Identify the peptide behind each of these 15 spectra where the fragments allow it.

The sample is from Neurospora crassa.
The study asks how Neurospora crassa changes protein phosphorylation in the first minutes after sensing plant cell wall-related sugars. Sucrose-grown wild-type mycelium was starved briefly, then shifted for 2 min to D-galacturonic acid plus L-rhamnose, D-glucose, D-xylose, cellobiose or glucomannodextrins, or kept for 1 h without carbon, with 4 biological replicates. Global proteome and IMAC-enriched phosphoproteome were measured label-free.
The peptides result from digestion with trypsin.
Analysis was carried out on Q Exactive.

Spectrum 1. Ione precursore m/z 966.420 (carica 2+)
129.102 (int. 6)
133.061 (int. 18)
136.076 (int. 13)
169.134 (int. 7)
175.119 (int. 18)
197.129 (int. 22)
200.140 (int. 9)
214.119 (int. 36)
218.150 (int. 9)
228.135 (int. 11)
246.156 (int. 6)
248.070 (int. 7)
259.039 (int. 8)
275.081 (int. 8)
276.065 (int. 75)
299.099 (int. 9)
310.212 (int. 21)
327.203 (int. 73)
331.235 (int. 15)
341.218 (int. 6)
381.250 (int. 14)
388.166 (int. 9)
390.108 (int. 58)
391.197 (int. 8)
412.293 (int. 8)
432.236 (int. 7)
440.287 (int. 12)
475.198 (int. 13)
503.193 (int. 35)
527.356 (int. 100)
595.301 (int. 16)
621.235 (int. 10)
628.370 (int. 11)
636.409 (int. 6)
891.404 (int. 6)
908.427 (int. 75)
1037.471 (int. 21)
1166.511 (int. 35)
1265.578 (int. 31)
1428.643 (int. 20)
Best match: DC[Carbamidomethyl]NLYVEEPSEYWAR at M+1 - secure
Elemental formula: C85H119N21O29S
Matched intensity: 55%
Peak labels:
- y1, 175.12
- y2, 246.16
- y3, 432.24
- y4, 595.30
- y7, 908.43
- y8, 1037.47
- y9, 1166.51
- y10, 1265.58
- y11, 1428.64
- b2, 276.07
- b3, 390.11
- b4, 503.19
- y7-NH3, 891.40
- a2, 248.07
- a4, 475.20
- int(NL-CO), 200.14
- int(NL), 228.14
- int(C[Carbamidomethyl]N), 275.08
- int(C[Carbamidomethyl]NL), 388.17
- int(NLY), 391.20
- imm Y, 136.08

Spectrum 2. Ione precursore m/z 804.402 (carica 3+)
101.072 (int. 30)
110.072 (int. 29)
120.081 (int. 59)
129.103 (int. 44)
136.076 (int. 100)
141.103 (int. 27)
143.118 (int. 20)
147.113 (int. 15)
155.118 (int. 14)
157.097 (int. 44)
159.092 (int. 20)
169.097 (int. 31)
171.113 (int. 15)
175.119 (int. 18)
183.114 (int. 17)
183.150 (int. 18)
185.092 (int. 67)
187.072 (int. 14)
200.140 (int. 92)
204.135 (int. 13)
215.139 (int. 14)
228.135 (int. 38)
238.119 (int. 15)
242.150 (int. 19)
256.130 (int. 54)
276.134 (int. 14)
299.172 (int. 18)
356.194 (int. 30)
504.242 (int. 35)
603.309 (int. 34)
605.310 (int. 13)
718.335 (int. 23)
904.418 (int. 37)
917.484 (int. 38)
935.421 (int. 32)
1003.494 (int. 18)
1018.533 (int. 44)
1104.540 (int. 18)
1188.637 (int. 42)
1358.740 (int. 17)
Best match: SPAFGELDAYGIGLTGSNELNRK at M+2 - probable
Elemental formula: C105H165N29O36
Matched intensity: 57%
Peak labels:
- y1, 147.11
- y8, 917.48
- y9, 1018.53
- y11, 1188.64
- y13, 1358.74
- b2, 185.09
- b3, 256.13
- y1-H2O, 129.10
- b3-H2O, 238.12
- a2, 157.10
- a3, 228.14
- int(PA-CO), 141.10
- int(GI-CO), 143.12
- int(PA), 169.10
- int(GI), 171.11
- int(GE), 187.07
- int(LT), 215.14
- int(AFG), 276.13
- imm F, 120.08
- imm Y, 136.08

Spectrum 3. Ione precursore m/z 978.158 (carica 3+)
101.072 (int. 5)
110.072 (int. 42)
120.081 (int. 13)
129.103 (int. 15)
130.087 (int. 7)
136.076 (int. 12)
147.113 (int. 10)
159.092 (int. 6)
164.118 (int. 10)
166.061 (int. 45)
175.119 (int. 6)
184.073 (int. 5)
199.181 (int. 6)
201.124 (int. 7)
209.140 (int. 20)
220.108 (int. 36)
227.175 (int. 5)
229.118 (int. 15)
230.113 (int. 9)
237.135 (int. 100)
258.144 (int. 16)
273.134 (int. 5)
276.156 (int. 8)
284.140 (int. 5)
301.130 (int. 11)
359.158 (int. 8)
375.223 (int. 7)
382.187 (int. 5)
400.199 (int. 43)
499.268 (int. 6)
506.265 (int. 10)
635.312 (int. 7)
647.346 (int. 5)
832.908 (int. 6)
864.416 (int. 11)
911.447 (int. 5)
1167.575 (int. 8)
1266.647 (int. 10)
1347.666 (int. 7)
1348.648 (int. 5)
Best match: VHYVLDRPPEGWTGGVGFVTQEMVEK at M+2 - probable
Elemental formula: C133H200N34O39S
Matched intensity: 76%
Peak labels:
- y1, 147.11
- y2, 276.16
- y3, 375.22
- y4, 506.27
- y5, 635.31
- y6 2+, 382.19
- y7, 864.42
- y10, 1167.58
- y11, 1266.65
- y24 2+, 1347.67
- b2, 237.14
- b3, 400.20
- b4, 499.27
- b15 2+, 832.91
- y1-H2O, 129.10
- y1-NH3, 130.09
- y2-H2O, 258.14
- a2, 209.14
- int(VT), 201.12
- int(LD), 229.12
- int(TQ), 230.11
- int(HY-CO), 273.13
- int(HY), 301.13
- int(TQE), 359.16
- imm Q, 101.07
- imm H, 110.07
- imm F, 120.08
- imm Y, 136.08
- imm W, 159.09

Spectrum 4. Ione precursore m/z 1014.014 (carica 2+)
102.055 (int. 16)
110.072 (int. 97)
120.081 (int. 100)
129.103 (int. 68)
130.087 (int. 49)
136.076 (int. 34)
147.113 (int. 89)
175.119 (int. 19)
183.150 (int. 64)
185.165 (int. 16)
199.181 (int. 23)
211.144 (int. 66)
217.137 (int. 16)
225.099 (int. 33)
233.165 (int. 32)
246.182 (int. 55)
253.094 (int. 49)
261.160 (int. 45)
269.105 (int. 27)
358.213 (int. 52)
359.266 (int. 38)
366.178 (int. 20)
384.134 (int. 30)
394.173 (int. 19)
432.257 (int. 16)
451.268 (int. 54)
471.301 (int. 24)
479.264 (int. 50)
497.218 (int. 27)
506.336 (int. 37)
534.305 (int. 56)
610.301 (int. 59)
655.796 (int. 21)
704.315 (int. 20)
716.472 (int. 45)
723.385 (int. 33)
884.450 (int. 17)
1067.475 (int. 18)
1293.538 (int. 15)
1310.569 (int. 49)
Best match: ILDHMLNDDNEPLFLVK at M+1 - secure
Elemental formula: C91H144N22O28S
Matched intensity: 88%
Peak labels:
- y1, 147.11
- y2, 246.18
- y3, 359.27
- y4, 506.34
- y6, 716.47
- b4, 479.26
- b5, 610.30
- b6, 723.39
- b9, 1067.48
- b11, 1310.57
- b11 2+, 655.80
- b12 2+, 704.32
- y1-H2O, 129.10
- y1-NH3, 130.09
- b11-NH3, 1293.54
- a2, 199.18
- a4, 451.27
- int(PL-CO), 183.15
- int(PL), 211.14
- int(DH-CO), 225.10
- int(LF-CO), 233.17
- int(DH), 253.09
- int(LF), 261.16
- int(HM), 269.11
- int(PLF), 358.21
- int(LDH), 366.18
- int(DHM), 384.13
- int(PLFL), 471.30
- int(LDHM), 497.22
- imm E, 102.06
- imm H, 110.07
- imm F, 120.08

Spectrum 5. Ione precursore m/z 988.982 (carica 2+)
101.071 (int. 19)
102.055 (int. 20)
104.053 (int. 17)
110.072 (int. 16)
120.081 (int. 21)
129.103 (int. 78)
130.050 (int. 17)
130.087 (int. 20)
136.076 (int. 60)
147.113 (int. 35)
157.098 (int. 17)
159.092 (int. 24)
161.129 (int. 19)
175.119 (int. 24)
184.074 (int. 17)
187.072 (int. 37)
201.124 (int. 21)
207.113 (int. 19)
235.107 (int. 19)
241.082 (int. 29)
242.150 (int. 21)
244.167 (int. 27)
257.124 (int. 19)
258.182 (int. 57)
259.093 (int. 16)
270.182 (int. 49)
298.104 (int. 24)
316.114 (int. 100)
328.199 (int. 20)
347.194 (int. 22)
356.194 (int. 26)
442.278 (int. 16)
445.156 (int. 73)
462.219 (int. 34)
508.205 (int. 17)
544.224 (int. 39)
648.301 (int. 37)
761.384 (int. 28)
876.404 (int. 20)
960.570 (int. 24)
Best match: GVIAGAMENGSLDLWDAEK at M+1 - favoured; else GVIAGAMEN[Deamidated]GSLDLWDAEK - outside chance
The extra dalton could be deamidation or an isotope peak.
Peak labels for the first candidate:
- y1, 147.11
- y3, 347.19
- y4, 462.22
- y5, 648.30
- y6, 761.38
- y7, 876.40
- b2, 157.10
- b3, 270.18
- y1-NH3, 130.09
- a2, 129.10
- int(IAG), 242.15
- int(DAE-H2O), 298.10
- int(DAE), 316.11
- imm E, 102.06
- imm M, 104.05
- imm W, 159.09

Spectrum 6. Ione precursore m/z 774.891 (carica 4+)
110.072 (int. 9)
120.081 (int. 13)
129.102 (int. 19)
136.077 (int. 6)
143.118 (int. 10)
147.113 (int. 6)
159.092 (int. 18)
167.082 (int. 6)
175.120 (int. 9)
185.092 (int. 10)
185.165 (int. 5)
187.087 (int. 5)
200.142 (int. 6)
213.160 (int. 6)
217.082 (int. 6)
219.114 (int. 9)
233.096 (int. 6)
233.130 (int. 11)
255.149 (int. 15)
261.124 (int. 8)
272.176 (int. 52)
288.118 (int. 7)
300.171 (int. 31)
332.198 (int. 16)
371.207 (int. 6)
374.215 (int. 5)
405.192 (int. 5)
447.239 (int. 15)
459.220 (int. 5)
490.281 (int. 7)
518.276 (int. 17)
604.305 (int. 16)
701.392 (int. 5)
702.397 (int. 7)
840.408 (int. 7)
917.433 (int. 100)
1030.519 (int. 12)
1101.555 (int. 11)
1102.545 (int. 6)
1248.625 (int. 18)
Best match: EMSEAVLKAENTIPYVSHFEELC[Carbamidomethyl]SLAK at M+1 - uncertain
Peak labels:
- y1, 147.11
- y14 2+, 840.41
- y1-H2O, 129.10
- a2, 233.10
- imm H, 110.07
- imm F, 120.08
- imm Y, 136.08

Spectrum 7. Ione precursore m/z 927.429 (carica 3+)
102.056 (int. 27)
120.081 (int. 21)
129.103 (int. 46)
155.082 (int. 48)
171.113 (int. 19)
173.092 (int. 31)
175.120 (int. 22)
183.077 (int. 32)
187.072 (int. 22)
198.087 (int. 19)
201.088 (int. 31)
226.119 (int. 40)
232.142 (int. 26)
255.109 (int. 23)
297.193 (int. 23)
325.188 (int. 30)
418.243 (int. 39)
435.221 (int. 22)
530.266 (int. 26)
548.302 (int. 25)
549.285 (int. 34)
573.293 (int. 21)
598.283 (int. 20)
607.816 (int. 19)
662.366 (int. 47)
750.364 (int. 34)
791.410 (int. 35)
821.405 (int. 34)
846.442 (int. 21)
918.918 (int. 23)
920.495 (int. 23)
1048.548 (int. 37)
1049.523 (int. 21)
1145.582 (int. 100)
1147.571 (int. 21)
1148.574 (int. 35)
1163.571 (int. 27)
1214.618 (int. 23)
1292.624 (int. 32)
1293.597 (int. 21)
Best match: EAEGGTGGLGLSNDEVEDEKELMSVGR at M+2 - probable
Elemental formula: C112H184N32O48S
Matched intensity: 52%
Peak labels:
- y1, 175.12
- y2, 232.14
- y4, 418.24
- y5, 549.29
- y6, 662.37
- y7, 791.41
- y9, 1048.55
- y10, 1163.57
- y11, 1292.62
- y16 2+, 918.92
- b2, 201.09
- y10-H2O, 1145.58
- y10-H2O 2+, 573.29
- b2-H2O, 183.08
- b26-H2O 2+, 1293.60
- a1, 102.06
- a2, 173.09
- int(GL), 171.11
- int(EG), 187.07

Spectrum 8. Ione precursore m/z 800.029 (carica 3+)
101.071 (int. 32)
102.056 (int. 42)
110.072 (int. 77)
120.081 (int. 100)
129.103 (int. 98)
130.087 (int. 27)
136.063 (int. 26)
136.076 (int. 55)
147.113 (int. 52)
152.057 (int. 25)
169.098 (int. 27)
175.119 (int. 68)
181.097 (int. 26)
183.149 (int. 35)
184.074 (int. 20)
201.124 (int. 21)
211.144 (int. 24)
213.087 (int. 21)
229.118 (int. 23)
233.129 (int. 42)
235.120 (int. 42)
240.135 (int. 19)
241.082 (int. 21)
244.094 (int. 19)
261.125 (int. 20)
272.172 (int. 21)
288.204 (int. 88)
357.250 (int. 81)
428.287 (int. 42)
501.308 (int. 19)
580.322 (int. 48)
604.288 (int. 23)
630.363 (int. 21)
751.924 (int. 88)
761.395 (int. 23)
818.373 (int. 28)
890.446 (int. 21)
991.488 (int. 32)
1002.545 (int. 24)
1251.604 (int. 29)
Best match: RSYS[Phospho]QVDQTPYTEMVQDLR at M+2 - favoured; else RS[Phospho]YSQVDQTPYTEMVQDLR at M+2 - outside chance
These differ only in where the modification sits.
Peak labels for the first candidate:
- y1, 175.12
- y2, 288.20
- y5, 630.36
- y6, 761.40
- y7, 890.45
- y8, 991.49
- y10, 1251.60
- b5-H3PO4, 604.29
- b7-H3PO4, 818.37
- imm Q, 101.07
- imm E, 102.06
- imm Y, 136.08

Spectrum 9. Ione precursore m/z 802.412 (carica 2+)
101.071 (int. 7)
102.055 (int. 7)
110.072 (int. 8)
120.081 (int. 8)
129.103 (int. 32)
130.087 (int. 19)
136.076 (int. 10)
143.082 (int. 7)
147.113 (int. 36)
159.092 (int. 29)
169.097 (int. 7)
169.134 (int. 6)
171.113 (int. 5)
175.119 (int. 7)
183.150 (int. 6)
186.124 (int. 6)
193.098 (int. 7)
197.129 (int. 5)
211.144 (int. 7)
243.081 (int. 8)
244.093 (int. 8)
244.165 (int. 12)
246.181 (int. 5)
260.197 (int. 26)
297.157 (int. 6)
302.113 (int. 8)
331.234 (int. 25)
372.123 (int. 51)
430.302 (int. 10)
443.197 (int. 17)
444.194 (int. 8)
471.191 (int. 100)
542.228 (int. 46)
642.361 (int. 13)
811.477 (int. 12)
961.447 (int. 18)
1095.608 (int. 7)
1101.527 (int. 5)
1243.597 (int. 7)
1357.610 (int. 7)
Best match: AAWDFVRDPANNVK at M+1 - favoured
Peak labels:
- y1, 147.11
- y2, 246.18
- y6, 642.36
- b2, 143.08
- b4, 444.19
- b8, 961.45
- b11, 1243.60
- b12, 1357.61
- y1-H2O, 129.10
- y1-NH3, 130.09
- imm F, 120.08
- imm W, 159.09

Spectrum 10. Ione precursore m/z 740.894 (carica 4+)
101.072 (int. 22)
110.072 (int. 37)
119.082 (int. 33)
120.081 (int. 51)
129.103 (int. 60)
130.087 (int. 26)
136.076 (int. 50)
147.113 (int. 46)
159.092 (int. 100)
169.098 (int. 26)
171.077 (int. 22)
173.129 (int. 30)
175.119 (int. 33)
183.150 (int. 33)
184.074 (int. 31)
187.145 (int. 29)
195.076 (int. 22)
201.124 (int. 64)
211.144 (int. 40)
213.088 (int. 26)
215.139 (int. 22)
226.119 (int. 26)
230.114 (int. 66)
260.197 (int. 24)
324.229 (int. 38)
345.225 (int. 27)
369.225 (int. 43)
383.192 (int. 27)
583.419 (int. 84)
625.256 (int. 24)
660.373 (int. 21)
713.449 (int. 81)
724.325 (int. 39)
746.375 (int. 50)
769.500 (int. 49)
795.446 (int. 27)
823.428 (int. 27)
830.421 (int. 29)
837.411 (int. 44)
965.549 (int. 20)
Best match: GAETEHVIKPQATEPAVDTSEWPLLLK at M+1 - probable
Elemental formula: C133H211N33O43
Matched intensity: 59%
Peak labels:
- y1, 147.11
- y2, 260.20
- y3 2+, 187.15
- y5, 583.42
- y6, 769.50
- b6, 625.26
- b7, 724.33
- b8, 837.41
- b14 2+, 746.38
- b16 2+, 830.42
- y1-H2O, 129.10
- y1-NH3, 130.09
- a2, 101.07
- a3, 230.11
- int(PA), 169.10
- int(PL-CO), 183.15
- int(PL), 211.14
- int(PQ), 226.12
- int(PLL), 324.23
- int(PAVD), 383.19
- imm H, 110.07
- imm W, 159.09

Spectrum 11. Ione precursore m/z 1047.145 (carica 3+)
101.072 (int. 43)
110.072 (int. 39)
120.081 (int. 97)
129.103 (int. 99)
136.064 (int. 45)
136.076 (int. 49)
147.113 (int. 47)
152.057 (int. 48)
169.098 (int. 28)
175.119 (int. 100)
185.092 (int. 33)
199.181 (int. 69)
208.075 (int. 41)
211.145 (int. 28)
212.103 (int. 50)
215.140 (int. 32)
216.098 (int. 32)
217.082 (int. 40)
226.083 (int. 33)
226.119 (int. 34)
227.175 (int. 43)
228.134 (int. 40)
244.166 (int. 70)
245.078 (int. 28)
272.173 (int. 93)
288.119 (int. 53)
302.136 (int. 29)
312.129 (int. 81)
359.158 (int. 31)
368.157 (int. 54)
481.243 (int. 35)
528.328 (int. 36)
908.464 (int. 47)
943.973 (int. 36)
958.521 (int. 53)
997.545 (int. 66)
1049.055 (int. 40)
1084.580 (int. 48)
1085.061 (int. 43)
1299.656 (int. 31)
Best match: NQS[Phospho]MPSMDAPLAPEGTNMAPPRPPPEGLR at M+1 - favoured; else NQSMPS[Phospho]MDAPLAPEGTNMAPPRPPPEGLR at M+1 - outside chance
These differ only in where the modification sits.
Peak labels for the first candidate:
- y1, 175.12
- y17 2+, 908.46
- y18 2+, 943.97
- y20 2+, 1049.06
- y21 2+, 1084.58
- y25 2+, 1299.66
- b2-NH3, 226.08
- b3-H3PO4, 312.13
- int(EGT), 288.12
- imm Q, 101.07

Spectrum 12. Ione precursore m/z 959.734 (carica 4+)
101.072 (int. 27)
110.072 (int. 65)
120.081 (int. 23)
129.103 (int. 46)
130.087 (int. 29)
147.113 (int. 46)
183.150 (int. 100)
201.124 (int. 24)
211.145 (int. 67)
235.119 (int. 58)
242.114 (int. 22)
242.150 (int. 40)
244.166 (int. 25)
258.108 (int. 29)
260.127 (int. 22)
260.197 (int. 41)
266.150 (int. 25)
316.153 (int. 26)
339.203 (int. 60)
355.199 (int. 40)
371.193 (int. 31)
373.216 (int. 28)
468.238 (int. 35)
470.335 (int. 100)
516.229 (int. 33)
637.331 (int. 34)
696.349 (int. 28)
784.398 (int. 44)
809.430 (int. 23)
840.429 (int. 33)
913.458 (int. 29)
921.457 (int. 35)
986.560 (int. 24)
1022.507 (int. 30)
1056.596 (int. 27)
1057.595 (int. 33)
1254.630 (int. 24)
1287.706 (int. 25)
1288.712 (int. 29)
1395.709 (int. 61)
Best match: VSPIQELQMTTVLDANVHNLAITGNFDHC[Carbamidomethyl]QDILK at M+1 - uncertain
Peak labels:
- y1, 147.11
- y2, 260.20
- y7, 913.46
- y22 2+, 1254.63
- y1-H2O, 129.10
- y1-NH3, 130.09
- y16-NH3 2+, 921.46
- b3-H2O, 266.15
- b6-NH3, 637.33
- b26-NH3 2+, 1395.71
- int(PIQ), 339.20
- int(IQE), 371.19
- imm Q, 101.07
- imm H, 110.07
- imm F, 120.08

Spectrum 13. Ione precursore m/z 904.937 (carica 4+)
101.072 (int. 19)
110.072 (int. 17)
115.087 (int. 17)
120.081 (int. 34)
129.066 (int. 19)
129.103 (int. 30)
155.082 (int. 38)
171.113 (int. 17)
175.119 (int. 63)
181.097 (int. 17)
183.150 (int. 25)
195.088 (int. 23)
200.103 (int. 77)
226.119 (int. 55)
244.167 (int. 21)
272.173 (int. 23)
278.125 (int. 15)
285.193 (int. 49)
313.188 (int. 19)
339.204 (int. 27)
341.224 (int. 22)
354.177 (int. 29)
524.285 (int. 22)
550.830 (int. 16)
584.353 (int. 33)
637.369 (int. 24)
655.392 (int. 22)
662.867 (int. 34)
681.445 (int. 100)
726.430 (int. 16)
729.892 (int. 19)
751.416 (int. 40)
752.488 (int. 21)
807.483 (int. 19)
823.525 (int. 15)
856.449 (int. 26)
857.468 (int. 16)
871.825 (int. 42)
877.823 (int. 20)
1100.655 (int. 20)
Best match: AGAIPQQGLINPTAT[Phospho]DFEDVDVSEDEAAPPAIKR at M+1 - outside chance; else AGAIPQQGLINPT[Phospho]ATDFEDVDVSEDEAAPPAIKR at M+1 - outside chance; else AGAIPQQGLINPTATDFEDVDVS[Phospho]EDEAAPPAIKR at M+1 - outside chance
These differ only in where the modification sits.
Peak labels for the first candidate:
- y1, 175.12
- y6, 681.45
- y6 2+, 341.22
- y7, 752.49
- y8, 823.53
- b2, 129.07
- b3, 200.10
- b4, 313.19
- a2, 101.07
- a4, 285.19
- int(IPQ), 339.20
- int(PQQ), 354.18
- int(PQQGL), 524.29
- int(PQQGLI), 637.37
- imm F, 120.08

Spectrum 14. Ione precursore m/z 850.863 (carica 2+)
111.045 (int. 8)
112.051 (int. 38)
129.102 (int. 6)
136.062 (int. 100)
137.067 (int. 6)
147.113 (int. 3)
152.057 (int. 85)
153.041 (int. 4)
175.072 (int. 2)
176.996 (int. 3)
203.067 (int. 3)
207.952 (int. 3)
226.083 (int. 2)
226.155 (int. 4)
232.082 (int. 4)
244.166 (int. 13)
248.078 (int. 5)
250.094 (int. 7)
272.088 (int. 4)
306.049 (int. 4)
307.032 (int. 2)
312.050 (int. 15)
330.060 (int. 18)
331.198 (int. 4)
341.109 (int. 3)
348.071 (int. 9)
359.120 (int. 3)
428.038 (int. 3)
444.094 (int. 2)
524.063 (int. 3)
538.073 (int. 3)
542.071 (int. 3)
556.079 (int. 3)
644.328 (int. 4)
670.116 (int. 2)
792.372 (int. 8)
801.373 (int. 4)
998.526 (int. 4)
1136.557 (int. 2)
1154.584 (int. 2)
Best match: DSSSAS[Phospho]SPTRPSESPK at M+1 - outside chance; else DSSSASS[Phospho]PTRPSESPK at M+1 - outside chance; else DSS[Phospho]SASSPTRPSESPK at M+1 - outside chance; else DSSS[Phospho]ASSPTRPSESPK at M+1 - outside chance
These differ only in where the modification sits.
Peak labels for the first candidate:
- y1, 147.11
- y2, 244.17
- y3, 331.20
- y6, 644.33
- y9, 998.53
- b2, 203.07
- y1-H2O, 129.10
- y2-H2O, 226.16
- y11-H3PO4, 1154.58
- b3-H2O, 272.09
- b4-H2O, 359.12
- a2, 175.07
- precursor-H3PO4 2+, 801.37

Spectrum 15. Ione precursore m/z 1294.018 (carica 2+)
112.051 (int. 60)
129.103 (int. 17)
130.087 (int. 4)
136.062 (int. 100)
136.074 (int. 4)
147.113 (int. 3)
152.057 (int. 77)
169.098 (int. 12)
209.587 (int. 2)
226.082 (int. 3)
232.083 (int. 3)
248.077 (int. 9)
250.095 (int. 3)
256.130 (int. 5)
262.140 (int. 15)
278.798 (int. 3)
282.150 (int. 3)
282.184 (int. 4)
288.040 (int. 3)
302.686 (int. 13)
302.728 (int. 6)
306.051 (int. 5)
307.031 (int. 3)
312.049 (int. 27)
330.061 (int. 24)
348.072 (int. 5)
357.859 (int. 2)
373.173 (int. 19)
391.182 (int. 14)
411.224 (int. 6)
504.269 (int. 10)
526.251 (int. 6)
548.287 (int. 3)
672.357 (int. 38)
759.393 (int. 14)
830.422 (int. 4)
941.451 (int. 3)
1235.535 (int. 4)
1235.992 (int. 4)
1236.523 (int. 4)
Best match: QNGGDKEGSGDENGS[Phospho]DQASPAIEDK at M+2 - uncertain; else QNGGDKEGS[Phospho]GDENGSDQASPAIEDK at M+2 - outside chance; else QN[Deamidated]GGDKEGS[Phospho]GDENGSDQASPAIEDK at M+1 - outside chance
Peak labels for the first candidate:
- y1, 147.11
- y2, 262.14
- y3, 391.18
- y4, 504.27
- y6, 672.36
- y7, 759.39
- y8, 830.42
- y1-H2O, 129.10
- y1-NH3, 130.09
- y3-H2O, 373.17
- y9-NH3, 941.45
- b2-NH3, 226.08
- int(ASP), 256.13
- int(PAI), 282.18
- int(PAIE), 411.22
- int(PAIED), 526.25